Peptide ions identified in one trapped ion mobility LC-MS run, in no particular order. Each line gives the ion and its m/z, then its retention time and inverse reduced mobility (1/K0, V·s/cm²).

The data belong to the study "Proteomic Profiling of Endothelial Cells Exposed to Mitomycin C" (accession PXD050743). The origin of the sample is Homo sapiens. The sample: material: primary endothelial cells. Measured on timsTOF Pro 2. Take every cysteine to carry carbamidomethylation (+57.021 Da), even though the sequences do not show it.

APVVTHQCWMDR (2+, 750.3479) RT 17.9 min; 1/K0 = 1.011
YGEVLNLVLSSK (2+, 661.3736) RT 48.1 min; 1/K0 = 0.943
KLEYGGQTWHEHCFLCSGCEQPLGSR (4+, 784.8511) RT 28.5 min; 1/K0 = 0.927
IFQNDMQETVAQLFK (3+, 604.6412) RT 57.3 min; 1/K0 = 0.872
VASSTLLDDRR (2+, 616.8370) RT 12.9 min; 1/K0 = 0.958
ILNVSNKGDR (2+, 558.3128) RT 8.7 min; 1/K0 = 0.901
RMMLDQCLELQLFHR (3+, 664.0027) RT 47.5 min; 1/K0 = 0.901
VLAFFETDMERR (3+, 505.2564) RT 38.8 min; 1/K0 = 0.773
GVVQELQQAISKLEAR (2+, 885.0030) RT 60.1 min; 1/K0 = 1.192
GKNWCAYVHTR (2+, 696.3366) RT 14.2 min; 1/K0 = 0.979
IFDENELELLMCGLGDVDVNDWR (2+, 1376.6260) RT 63.2 min; 1/K0 = 1.335
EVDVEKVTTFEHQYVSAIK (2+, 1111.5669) RT 38.3 min; 1/K0 = 1.293
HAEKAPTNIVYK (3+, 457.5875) RT 10.0 min; 1/K0 = 0.802
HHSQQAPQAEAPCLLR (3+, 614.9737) RT 16.6 min; 1/K0 = 0.821
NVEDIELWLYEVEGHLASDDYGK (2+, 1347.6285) RT 62.1 min; 1/K0 = 1.401
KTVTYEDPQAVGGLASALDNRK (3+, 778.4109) RT 31.6 min; 1/K0 = 1.049
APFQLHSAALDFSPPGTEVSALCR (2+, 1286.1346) RT 50.6 min; 1/K0 = 1.365
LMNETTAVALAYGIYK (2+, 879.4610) RT 50.2 min; 1/K0 = 1.203
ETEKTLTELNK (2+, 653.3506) RT 11.6 min; 1/K0 = 0.969
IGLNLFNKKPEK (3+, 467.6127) RT 24.2 min; 1/K0 = 0.730
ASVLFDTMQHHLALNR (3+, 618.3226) RT 37.1 min; 1/K0 = 0.870
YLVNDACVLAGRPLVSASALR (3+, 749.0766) RT 46.7 min; 1/K0 = 1.010
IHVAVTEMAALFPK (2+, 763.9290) RT 50.0 min; 1/K0 = 1.104
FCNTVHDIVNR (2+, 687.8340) RT 16.5 min; 1/K0 = 0.977
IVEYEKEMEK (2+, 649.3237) RT 12.0 min; 1/K0 = 0.962
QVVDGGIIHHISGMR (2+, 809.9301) RT 25.7 min; 1/K0 = 1.077
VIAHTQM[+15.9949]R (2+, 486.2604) RT 5.4 min; 1/K0 = 0.842
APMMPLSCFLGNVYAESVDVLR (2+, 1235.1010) RT 63.8 min; 1/K0 = 1.310
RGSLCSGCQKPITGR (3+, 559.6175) RT 7.7 min; 1/K0 = 0.824